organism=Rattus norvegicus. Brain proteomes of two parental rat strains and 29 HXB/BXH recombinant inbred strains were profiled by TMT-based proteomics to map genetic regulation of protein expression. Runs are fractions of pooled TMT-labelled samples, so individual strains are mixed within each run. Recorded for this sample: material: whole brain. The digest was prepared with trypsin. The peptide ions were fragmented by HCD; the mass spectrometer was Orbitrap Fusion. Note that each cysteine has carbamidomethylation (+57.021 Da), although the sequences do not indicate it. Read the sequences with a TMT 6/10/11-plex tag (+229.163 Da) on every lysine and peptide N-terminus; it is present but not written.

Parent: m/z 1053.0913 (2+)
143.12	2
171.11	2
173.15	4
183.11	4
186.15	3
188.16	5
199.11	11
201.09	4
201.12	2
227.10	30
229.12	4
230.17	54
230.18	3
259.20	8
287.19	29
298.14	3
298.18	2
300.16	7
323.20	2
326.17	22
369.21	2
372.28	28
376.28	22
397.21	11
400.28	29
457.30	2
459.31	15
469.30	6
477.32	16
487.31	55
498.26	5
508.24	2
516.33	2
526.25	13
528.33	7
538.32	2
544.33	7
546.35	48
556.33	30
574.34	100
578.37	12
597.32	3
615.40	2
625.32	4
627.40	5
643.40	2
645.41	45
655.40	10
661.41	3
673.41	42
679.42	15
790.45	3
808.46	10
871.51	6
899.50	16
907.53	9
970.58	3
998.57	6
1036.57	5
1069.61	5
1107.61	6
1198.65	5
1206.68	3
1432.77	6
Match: GLSSVPEVAEVETTTK, 99%
Monoisotopic mass: 2104.1669 Da
Mass error: +0.5 ppm
Matched intensity: 92%
Observed mass: 2104.168 Da
Order not fixed by the main ion series: P6-E7
Assignments:
  376.28 y1
  477.32 y2
  578.37 y3
  679.42 y4
  808.46 y5
  907.53 y6
  1036.57 y7
  1107.61 y8
  1206.68 y9
  1432.77 y11
  287.19 b1
  400.28 b2
  487.31 b3
  574.34 b4
  673.41 b5
  899.50 b7
  998.57 b8
  1069.61 b9
  1198.65 b10
  661.41 y4-H2O
  790.45 y5-H2O
  469.30 b3-H2O
  556.33 b4-H2O
  655.40 b5-H2O
  259.20 a1
  372.28 a2
  459.31 a3
  546.35 a4
  645.41 a5
  871.51 a7
  970.58 a8
  143.12 VA-CO internal
  171.11 VA internal
  183.11 LS-H2O internal
  199.11 PE-CO internal
  201.09 AE internal
  201.12 LS internal
  227.10 PE internal
  229.12 EV internal
  300.16 EVA internal
  326.17 VPE internal
  397.21 PEVA internal
  526.25 PEVAE internal
  625.32 PEVAEV internal
  230.17 intact tag